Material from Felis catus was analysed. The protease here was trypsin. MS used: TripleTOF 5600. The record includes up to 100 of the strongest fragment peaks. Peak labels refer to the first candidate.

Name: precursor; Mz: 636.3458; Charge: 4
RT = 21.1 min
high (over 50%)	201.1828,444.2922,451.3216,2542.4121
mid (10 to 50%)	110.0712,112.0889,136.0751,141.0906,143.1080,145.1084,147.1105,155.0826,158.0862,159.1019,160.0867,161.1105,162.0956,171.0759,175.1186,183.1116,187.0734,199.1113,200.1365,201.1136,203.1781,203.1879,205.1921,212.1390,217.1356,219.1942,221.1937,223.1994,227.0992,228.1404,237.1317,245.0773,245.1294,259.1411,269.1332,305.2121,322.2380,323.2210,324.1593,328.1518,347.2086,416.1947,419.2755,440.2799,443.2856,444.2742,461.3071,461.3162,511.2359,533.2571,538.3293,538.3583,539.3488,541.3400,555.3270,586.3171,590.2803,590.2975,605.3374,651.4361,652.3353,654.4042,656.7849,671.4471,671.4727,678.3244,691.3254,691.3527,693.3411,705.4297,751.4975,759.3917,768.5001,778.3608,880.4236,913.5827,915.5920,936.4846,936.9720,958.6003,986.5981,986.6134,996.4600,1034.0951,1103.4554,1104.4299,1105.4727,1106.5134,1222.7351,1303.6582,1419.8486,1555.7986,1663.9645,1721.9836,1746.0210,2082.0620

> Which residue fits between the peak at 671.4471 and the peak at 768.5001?
Gap 97.0530: proline (P), residue mass 97.0528.

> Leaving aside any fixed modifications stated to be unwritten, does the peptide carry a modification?
Yes; an iTRAQ 8-plex tag on the N-terminus.

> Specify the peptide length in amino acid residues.
Number of residues: 21.

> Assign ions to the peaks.
175.12 -> y1; 590.30 -> y6; 305.21 -> cleaved tag; 1663.96 -> b12; 1222.74 -> b8-NH3; 986.61 -> b6; 778.36 -> y8; 2082.06 -> y20; 347.21 -> y3; 691.33 -> y7; 936.48 -> y18²⁺; 112.09 -> imm. R-NH3; 461.32 -> b1; 1419.85 -> b10-H2O; 671.45 -> b3; 555.33 -> b12³⁺; 768.50 -> b4; 259.14 -> y2-NH3; 541.34 -> b2-NH3

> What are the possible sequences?
(itraq8)-RPLPFAPRPTPETSTGGEATR (secure)

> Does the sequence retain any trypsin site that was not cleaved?
None were missed.

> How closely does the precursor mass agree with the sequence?
That is an error of -2.6 ppm, since the calculated m/z is 636.3474.